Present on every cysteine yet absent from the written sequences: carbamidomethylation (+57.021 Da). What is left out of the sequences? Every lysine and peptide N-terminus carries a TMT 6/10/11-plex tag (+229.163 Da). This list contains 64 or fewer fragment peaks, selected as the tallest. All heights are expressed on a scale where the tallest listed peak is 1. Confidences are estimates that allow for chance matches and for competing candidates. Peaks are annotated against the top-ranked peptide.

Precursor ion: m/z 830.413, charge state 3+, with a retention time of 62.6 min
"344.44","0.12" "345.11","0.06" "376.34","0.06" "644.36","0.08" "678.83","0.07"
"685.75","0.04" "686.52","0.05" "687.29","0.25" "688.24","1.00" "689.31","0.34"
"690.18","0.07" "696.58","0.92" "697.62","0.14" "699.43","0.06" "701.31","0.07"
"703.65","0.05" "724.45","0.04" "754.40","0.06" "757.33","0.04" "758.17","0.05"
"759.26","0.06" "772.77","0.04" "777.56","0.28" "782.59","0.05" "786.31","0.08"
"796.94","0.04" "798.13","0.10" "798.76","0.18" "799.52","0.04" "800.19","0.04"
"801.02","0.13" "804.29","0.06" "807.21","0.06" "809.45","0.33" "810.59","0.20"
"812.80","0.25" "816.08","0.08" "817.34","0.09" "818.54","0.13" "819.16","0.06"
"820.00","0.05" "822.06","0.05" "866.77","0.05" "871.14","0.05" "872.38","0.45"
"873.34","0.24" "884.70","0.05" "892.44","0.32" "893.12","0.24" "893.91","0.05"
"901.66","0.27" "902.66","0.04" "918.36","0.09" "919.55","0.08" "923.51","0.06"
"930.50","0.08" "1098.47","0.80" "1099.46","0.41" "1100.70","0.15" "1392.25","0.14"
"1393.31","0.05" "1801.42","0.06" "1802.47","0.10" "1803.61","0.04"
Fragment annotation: y1 376.34, y4 688.24, y5 817.34, y6 918.36, y10^2 696.58, y12^2 809.45, y15^2 923.51, b4 644.36, b5 701.31, b6 758.17, b7 872.38, b9 1098.47, b13^2 786.31, b15^2 901.66, y10-H2O^2 687.29, b13-H2O^2 777.56, b15-H2O^2 892.44, y4 isotope 689.31, b7 isotope 873.34, b9 isotope 1099.46
Best hit: AETLGGNPEPCSETEPSQK (confidence 99%)
Modified residues: only the fixed ones
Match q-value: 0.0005
Organism: Mus musculus
Observed mass: 2488.217 Da

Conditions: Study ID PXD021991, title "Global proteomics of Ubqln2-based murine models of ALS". Organisms in this study: Homo sapiens and Mus musculus. Conditions of this sample: material: hippocampus; tmt channels: Ubqln2 knockout and wild type littermates mixed; method: TMT10-plex SPS-MS3, Orbitrap Fusion; fraction: 7. Proteins were subjected to digestion with trypsin. Fragmentation: CID. Expect fragment mass errors of up to 0.5 m/z.